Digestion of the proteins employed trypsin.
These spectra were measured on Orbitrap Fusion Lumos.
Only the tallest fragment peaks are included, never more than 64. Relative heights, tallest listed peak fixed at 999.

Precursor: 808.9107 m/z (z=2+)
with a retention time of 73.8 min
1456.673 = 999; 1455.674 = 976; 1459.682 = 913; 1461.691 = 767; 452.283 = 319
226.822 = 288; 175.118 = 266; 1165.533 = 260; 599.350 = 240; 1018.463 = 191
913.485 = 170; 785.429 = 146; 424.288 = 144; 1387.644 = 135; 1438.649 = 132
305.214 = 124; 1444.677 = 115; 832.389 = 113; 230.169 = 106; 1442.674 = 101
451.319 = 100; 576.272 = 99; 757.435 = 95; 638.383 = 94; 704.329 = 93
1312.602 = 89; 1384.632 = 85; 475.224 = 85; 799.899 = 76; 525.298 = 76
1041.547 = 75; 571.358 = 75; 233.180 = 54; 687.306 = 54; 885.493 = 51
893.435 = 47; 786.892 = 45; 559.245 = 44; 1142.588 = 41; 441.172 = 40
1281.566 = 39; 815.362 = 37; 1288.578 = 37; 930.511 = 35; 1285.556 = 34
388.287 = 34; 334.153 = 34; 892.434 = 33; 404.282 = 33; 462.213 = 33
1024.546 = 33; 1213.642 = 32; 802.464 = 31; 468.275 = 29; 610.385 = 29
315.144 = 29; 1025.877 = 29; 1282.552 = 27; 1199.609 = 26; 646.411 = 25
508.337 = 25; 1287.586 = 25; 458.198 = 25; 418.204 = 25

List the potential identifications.
[TMTpro]-FFWQQTGQDR
Assignment confidence: secure

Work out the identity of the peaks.
y_1 +R 175.118 | y_3 +QD 418.204 | y_4 +G 475.224 | y_5 +T 576.272 | y_6 +Q 704.329 | y_7 +Q 832.389 | y_8 +W 1018.463 | y_9 +F 1165.533 | b_1 +[TMTpro]-F 452.283 | b_2 +F 599.350 | b_3 +W 785.429 | b_4 +Q 913.485 | b_5 +Q 1041.547 | b_6 +T 1142.588 | b_7 +G 1199.609 | y_4-17 458.198 | y_5-17 559.245 | y_6-17 687.306 | y_7-17 815.362 | a_1 424.288 | a_2 571.358 | a_3 757.435 | a_4 885.493 | precursor-18^2 799.899 | int(FWQ) 462.213 | tag ion 305.214